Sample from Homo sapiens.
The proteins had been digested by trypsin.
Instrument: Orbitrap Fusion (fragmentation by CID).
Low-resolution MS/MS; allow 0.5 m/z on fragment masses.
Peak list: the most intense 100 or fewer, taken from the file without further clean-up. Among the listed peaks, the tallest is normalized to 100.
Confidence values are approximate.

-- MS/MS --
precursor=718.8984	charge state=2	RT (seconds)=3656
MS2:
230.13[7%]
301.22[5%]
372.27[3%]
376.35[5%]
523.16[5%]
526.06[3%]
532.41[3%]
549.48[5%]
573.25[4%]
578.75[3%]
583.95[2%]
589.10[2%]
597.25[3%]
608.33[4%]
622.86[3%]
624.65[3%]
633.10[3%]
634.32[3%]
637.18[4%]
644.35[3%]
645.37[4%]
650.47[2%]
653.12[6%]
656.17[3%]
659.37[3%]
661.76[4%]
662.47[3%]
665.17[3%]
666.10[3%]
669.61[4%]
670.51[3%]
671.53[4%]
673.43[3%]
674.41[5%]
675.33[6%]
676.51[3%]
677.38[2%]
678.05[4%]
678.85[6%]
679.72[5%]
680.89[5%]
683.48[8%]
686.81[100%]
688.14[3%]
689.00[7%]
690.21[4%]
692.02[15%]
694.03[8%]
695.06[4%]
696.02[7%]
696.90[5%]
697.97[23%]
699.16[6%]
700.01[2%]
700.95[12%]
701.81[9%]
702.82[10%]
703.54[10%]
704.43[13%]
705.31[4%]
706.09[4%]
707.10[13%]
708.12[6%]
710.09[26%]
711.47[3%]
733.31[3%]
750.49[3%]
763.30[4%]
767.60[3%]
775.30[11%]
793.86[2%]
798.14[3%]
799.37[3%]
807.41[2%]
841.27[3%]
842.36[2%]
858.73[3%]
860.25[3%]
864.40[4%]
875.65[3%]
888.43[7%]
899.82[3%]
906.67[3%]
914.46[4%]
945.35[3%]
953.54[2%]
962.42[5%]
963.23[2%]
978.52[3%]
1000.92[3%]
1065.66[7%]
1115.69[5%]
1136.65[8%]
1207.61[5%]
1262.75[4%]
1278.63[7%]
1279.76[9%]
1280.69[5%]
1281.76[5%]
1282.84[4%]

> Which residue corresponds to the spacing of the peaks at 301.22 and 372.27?
That is a gap of 71.05, so it matches alanine (A) (residue mass 71.04).

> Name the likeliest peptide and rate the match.
[TMT6plex]-AASNMALGK[Acetyl]FR (0.99)

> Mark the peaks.
b(1) (301.22), b(2) (372.27), y(4) (549.48), b(4) (573.25), y(5) (662.47), b(5) (704.43), b(5) M+1 (705.31), parent-H2O²⁺ (710.09), b(6) (775.30), b(7) (888.43), y(8) (978.52), y(9) (1065.66), b(9) (1115.69), y(10) (1136.65), b(10) (1262.75)

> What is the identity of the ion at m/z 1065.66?
m/z 1065.66 is assigned as y(9), that is, the last 9 residues (SNMALGKFR), charge 1+.

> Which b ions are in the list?
b1, b2, b4, b5, b6, b7, b9 and b10.

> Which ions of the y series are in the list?
y4, y5, y8, y9 and y10.